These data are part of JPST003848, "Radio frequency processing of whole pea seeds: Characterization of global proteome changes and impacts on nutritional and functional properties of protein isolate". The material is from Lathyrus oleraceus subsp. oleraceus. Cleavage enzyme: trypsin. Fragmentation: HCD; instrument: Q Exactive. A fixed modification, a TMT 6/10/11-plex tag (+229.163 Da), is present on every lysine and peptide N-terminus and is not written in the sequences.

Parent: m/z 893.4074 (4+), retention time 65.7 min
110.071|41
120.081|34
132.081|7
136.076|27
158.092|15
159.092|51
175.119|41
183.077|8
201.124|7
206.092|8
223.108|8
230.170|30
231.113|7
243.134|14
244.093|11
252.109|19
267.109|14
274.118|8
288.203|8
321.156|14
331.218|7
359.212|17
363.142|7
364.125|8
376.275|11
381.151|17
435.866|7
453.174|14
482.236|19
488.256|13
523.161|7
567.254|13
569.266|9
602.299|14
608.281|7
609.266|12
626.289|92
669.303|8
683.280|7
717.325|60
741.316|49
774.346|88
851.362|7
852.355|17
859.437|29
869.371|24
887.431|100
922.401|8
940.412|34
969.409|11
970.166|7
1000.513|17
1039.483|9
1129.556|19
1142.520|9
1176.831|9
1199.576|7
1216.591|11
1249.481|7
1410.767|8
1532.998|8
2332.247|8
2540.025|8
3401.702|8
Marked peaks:
ion	m/z
immonium H	110.07
immonium F	120.08
immonium Y	136.08
y1-NH3	158.09
immonium W	159.09
y1	175.12
int TV	201.12
whole tag	230.17
int LE	243.13
int EN	244.09
int NH	252.11
int HE	267.11
int SW	274.12
y2-NH3	321.16
a1	331.22
b1	359.21
int ENH-H2O	363.14
int ENH	381.15
int HEAD	453.17
y4	482.24
b2	488.26
y5	569.27
b3	602.30
y6-H2O	608.28
y6-NH3	609.27
y6	626.29
b4	717.33
y7	741.32
b5	774.35
y8-H2O	851.36
y8-NH3	852.36
a6	859.44
y8	869.37
b6	887.43
y9-H2O	922.40
y9	940.41
b7	1000.51
y10	1039.48
b8	1129.56
b18++	1142.52
b9	1216.59
Best match: EENDGLLESWSVENHEADFTVAQDGSGSYR [secure, 99%]
Formula: C149[13C]4H225N40[15N]O58
Monoisotopic mass: 3569.6022 Da
Precursor mass error: -0.5 ppm
Bonds covered: 18 of 29
Protein match: Pectinesterase (KIW84_076417, A0A9D4VWF3)
Position in protein: 159-188
Species: Pisum sativum
Observed mass: 3569.600 Da
Order not fixed by the main ion series: W10-D18, F19-T20, G27-Y29